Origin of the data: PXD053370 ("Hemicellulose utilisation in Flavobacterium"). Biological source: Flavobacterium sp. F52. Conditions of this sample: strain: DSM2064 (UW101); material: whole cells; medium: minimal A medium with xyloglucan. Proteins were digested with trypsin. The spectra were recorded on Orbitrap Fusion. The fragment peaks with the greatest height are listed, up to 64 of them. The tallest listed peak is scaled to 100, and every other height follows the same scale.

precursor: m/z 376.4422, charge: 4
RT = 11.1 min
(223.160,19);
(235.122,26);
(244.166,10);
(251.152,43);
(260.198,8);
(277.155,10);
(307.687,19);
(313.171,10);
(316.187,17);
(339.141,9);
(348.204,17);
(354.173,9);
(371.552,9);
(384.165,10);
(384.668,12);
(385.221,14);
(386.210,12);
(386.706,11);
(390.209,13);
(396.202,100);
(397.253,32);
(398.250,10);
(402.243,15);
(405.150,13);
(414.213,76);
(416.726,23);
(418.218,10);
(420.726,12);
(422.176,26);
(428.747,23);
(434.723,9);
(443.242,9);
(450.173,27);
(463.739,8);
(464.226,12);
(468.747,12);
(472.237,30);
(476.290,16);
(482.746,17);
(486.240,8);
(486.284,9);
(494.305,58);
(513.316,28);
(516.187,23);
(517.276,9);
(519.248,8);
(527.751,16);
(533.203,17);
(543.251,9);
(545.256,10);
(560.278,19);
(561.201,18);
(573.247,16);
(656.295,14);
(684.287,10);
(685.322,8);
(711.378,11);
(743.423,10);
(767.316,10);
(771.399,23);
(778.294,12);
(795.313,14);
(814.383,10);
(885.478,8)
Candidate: HLYEQSNHPHIK (0.99)
Chemical formula: C67H99N21O19
Theoretical neutral mass: 1501.7426 Da
Bonds covered: 8 of 11
Precursor neutral mass: 1501.740 Da
Peak labels: 223.160 (a2); 251.152 (b2); 260.198 (y2); 316.187 (y5^2); 339.141 (SNH internal); 348.204 (PHI internal); 396.202 (b3-H2O); 397.253 (y3); 414.213 (b3); 416.726 (y7^2); 472.237 (y8-NH3^2); 494.305 (y4); 543.251 (b4)